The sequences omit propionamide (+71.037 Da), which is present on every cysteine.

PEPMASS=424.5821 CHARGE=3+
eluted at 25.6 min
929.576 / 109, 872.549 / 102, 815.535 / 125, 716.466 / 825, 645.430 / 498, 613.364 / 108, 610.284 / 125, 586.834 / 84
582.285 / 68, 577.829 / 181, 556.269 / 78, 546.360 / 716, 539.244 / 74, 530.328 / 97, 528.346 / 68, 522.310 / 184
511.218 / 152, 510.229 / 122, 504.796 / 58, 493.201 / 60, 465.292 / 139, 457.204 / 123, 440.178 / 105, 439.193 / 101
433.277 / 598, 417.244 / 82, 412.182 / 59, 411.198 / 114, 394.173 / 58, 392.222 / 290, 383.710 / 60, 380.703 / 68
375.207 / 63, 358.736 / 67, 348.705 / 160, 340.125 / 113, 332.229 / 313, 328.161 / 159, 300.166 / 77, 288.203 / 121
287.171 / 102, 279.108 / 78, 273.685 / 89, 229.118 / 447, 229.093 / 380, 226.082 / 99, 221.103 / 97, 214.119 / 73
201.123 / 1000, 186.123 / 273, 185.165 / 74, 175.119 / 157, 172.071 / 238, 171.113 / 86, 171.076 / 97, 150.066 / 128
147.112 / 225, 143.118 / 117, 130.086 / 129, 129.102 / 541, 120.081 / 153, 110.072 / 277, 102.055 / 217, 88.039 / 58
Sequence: VENGGVAVLTGKK, probability 99%
Modifications: none; Formula: C55H98N16O18; Monoisotopic mass: 1270.7245 Da; Precursor mass error: -0.0 ppm; Intensity explained: 73%; Bonds covered: 11 of 12; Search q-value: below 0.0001; Source protein: Apoptosis-inducing factor 1, mitochondrial (AIFM1, A0AAA9SP56); Measured neutral mass: 1270.724 Da
Marked peaks: imm E = 102.055; y1-H2O = 129.102; y1-NH3 = 130.086; internal VA-CO = 143.118; y1 = 147.112; internal VA = 171.113; internal NG = 172.071; internal GK = 186.123; a2 = 201.123; internal GGV = 214.119; internal NGG = 229.093; b2 = 229.118; y5++ = 273.685; internal TGK = 287.171; internal NGGV = 328.161; y3 = 332.229; y7++ = 358.736; y4 = 433.277; b5-H2O = 439.193; b5-NH3 = 440.178; b5 = 457.204; y10++ = 465.292; y11++ = 522.310; y5-H2O = 528.346; b6-NH3 = 539.244; y5 = 546.360; b6 = 556.269; y12-H2O++ = 577.829; y12++ = 586.834; b7-NH3 = 610.284; y6 = 645.430; y7 = 716.466; y8 = 815.535; y9 = 872.549; y10 = 929.576

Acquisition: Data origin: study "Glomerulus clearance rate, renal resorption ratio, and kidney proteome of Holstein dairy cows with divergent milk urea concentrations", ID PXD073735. Taxonomy: Bos taurus. Conditions of this sample: strain: German Holstein; material: kidney cortex and medulla; medium: total mixed ration, 15% crude protein. Digest: trypsin. Which instrument? Q Exactive HF.